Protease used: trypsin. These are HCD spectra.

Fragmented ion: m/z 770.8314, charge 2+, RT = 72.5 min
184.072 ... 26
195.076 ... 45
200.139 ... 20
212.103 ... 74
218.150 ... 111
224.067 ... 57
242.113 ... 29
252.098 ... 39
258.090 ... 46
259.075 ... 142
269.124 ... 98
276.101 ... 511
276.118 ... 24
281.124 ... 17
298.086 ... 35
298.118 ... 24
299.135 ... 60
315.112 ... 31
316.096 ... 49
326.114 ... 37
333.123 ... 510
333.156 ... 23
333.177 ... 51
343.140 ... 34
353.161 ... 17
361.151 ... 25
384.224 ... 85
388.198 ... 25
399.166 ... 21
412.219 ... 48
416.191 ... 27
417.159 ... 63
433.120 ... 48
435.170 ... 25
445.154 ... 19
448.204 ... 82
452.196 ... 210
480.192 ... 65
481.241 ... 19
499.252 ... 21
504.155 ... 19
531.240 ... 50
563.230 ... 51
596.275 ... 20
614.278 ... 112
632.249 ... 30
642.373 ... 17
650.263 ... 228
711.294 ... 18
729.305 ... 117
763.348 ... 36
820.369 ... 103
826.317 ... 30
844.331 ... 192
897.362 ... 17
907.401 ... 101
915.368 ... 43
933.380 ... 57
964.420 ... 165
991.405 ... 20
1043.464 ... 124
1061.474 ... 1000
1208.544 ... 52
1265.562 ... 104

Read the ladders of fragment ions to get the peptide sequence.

The precursor m/z of 770.8314 at charge 2+ translates to a neutral mass of 1539.648 Da.

From a start of water plus a proton (19.018), the y ions read from the C-terminal end:
y2 218.150: +199.132 = maybe A + K; order not shown
y3 333.177: +115.027 = D
y4 448.204: +115.027 = D
y5 563.230: +115.026 = D
y6 650.263: +87.033 = S
y7 763.348: +113.085 = L/I
y8 820.369: +57.021 = G
y9 907.401: +87.032 = S
y10 964.420: +57.019 = G
y11 1061.474: +97.054 = P
y12 1208.544: +147.070 = F
y13 1265.562: +57.018 = G
Step from the final y ion to the whole peptide (MH+): 275.09 = maybe M(+15.99) + Q; order not shown

b series, N-terminal end first, starting from the mass of a proton (1.007):
b2 276.101: +275.094 = maybe M(+15.99) + Q; order not shown
b3 333.123: +57.022 = G
b4 480.192: +147.069 = F

Together the steps give [275.094]GFPGSGLSDDD[199.132], with each open stretch written as its mass. L = Leu or Ile.

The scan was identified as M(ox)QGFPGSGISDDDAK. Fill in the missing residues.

- M(ox)Q: calculated 275.094, observed 275.094
- AK: calculated 199.132, observed 199.132
The peptide's calculated mass is 1539.651 Da.

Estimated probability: 99%
Peaks accounted for: 218.150 -> y2 | 333.177 -> y3 | 448.204 -> y4 | 563.230 -> y5 | 650.263 -> y6 | 763.348 -> y7 | 820.369 -> y8 | 907.401 -> y9 | 964.420 -> y10 | 1061.474 -> y11 | 531.240 -> y11^2 | 1208.544 -> y12 | 1265.562 -> y13 | 276.101 -> b2 | 333.123 -> b3 | 480.192 -> b4 | 200.139 -> y2-H2O | 632.249 -> y6-H2O | 1043.464 -> y11-H2O | 212.103 -> b2-CH4SO | 258.090 -> b2-H2O | 259.075 -> b2-NH3 | 269.124 -> b3-CH4SO | 315.112 -> b3-H2O | 316.096 -> b3-NH3 | 416.191 -> b4-CH4SO | 452.196 -> a4 | 242.113 -> internal-PGS | 299.135 -> internal-PGSG | 333.156 -> internal-QGF | 412.219 -> internal-PGSGI | 433.120 -> internal-SDDD | 499.252 -> internal-PGSGIS